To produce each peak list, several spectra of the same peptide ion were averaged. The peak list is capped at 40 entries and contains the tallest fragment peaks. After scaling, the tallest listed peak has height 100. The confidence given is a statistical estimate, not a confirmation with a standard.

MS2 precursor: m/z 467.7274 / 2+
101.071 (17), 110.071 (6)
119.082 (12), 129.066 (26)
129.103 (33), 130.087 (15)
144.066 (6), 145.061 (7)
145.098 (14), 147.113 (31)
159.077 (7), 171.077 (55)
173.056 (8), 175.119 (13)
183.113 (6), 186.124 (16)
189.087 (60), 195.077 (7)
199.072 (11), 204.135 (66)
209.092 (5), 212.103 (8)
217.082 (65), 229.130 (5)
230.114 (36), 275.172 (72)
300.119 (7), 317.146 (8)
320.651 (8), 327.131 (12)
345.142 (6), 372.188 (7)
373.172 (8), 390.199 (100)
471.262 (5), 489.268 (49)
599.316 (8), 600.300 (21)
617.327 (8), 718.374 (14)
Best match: TDTQVN(+0.98)AGK
Confidence in the match: 99%
Elemental formula: C37H63N11O17; Monoisotopic mass: 933.4403 Da; Share of listed intensity explained: 79%; Source protein: Putative outer membrane porin protein NmpC (nmpC, P21420); Position in protein: 218-226; Organism: Escherichia coli; Residues whose order the peaks leave open: T1-D2
Labelled peaks: 147.11 = y1, 204.14 = y2, 275.17 = y3, 390.20 = y4, 489.27 = y5, 617.33 = y6, 718.37 = y7, 217.08 = b2, 129.10 = y1-H2O, 130.09 = y1-NH3, 186.12 = y2-H2O, 372.19 = y4-H2O, 373.17 = y4-NH3, 600.30 = y6-NH3, 199.07 = b2-H2O, 300.12 = b3-H2O, 189.09 = a2, 129.07 = AG internal, 212.10 = TQ-H2O internal, 230.11 = TQ internal, 327.13 = DTQ-H2O internal, 345.14 = DTQ internal, 101.07 = immonium Q

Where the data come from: The biological source of the sample is Escherichia coli. Fragmentation was carried out by HCD.